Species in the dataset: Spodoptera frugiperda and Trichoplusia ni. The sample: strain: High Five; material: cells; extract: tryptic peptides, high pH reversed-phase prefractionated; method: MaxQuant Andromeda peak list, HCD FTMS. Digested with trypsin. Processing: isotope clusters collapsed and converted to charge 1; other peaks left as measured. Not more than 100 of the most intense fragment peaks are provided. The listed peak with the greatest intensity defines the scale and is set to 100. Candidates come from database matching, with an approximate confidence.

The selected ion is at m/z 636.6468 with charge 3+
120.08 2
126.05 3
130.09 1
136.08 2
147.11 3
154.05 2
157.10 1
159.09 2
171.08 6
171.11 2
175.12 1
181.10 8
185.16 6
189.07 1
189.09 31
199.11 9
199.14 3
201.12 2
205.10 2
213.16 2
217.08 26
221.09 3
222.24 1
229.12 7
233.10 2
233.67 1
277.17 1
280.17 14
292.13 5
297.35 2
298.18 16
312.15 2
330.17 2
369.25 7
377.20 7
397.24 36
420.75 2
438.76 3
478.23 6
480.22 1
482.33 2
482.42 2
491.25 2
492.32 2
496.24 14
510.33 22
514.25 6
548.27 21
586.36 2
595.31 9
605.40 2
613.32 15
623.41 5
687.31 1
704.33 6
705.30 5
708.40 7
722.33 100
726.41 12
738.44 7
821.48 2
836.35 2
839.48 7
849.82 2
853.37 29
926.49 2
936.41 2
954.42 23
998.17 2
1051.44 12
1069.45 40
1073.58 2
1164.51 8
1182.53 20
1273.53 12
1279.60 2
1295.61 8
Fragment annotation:
y(1) +K 147.11
y(3) +TE 377.20
y(4) +N 491.25
y(5) +G 548.27
y(7) +SS 722.33
y(8) +M 853.37
y(9) +T 954.42
y(10) +D 1069.45
y(11) +I 1182.53
y(12) +I 1295.61
b(2) +SE 217.08
b(5) +PTV 514.25
b(6) +V 613.32
b(7) +I 726.41
b(8) +I 839.48
y(1)-NH3 130.09
y(7)-H2O 704.33
y(7)-NH3 705.30
y(9)-H2O 936.41
y(10)-H2O 1051.44
y(11)-H2O 1164.51
b(5)-H2O 496.24
b(6)-H2O 595.31
b(7)-H2O 708.40
b(8)-H2O 821.48
a(2) 189.09
PT-CO internal 171.11
PT-H2O internal 181.10
VI-CO internal 185.16
PT internal 199.11
VV internal 199.14
TV internal 201.12
TM-CO internal 205.10
VI internal 213.16
ID internal 229.12
TM internal 233.10
PTV-H2O internal 280.17
PTV internal 298.18
PTVV internal 397.24
PTVVI internal 510.33
PTVVII internal 623.41
Possible identities:
1. SEPTVVIIDTMSSGNTEK	confident
Modified residues: none; Theoretical neutral mass: 1906.9194 Da; Precursor error: -0.4 ppm; Matched intensity: 85%; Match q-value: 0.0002; Organism: Trichoplusia ni; Neutral mass: 1906.919 Da